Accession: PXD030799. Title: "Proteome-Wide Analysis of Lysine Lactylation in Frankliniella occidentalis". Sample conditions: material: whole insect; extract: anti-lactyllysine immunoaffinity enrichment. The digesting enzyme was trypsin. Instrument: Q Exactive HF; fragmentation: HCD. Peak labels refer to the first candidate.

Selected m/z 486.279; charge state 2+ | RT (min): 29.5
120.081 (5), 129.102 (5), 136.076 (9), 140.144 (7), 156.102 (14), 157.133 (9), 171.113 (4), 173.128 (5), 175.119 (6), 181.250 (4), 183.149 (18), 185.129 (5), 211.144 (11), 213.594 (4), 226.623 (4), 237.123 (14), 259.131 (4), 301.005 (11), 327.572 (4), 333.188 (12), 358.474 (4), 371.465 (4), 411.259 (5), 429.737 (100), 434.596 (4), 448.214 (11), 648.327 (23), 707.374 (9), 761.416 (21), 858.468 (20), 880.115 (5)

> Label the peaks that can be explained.
m/z 175.119: y1
m/z 183.149: a2
m/z 211.144: b2
m/z 333.188: y3
m/z 411.259: internal PLK(+72.02)
m/z 429.737: y7^2
m/z 448.214: y4
m/z 648.327: y5
m/z 761.416: y6
m/z 858.468: y7

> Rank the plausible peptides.
IPLK(+72.02)DGTR (90%)

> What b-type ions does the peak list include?
b2.